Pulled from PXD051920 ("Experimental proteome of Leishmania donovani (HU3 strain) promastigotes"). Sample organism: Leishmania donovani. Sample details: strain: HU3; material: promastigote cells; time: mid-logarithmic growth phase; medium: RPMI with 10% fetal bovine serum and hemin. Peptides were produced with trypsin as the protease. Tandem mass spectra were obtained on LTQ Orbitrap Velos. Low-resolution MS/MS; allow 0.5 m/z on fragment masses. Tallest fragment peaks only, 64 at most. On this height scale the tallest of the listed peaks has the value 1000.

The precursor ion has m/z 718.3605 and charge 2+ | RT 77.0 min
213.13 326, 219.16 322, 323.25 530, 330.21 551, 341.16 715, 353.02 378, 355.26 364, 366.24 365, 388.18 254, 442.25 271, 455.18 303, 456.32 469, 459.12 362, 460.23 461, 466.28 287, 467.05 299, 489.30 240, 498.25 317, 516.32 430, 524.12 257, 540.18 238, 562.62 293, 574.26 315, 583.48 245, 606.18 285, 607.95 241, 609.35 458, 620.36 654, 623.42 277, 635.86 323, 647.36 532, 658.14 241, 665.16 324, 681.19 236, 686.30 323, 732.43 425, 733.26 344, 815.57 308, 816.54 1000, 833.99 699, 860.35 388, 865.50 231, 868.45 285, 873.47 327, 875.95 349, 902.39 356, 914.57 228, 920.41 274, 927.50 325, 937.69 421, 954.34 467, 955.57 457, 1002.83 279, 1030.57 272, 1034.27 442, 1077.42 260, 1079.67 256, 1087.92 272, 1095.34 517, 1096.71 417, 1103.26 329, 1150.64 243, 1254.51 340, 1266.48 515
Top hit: FATYHC[+57.0215]LTTPPK, strong
Modifications: carbamidomethylation on C6 | Elemental formula: C66H98N16O18S | Calculated monoisotopic mass: 1434.6966 Da | Share of listed intensity explained: 21% | Bonds covered: 4 of 11 | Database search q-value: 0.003 | Taxon: Leishmania donovani | Precursor neutral mass: 1434.706 Da
Annotation: y3 341.16 | y4 442.25 | y7 816.54 | y10²⁺ 609.35 | b2 219.16 | b5 620.36 | b9 1095.34 | y3-H2O 323.25 | b9-H2O 1077.42 | a7 865.50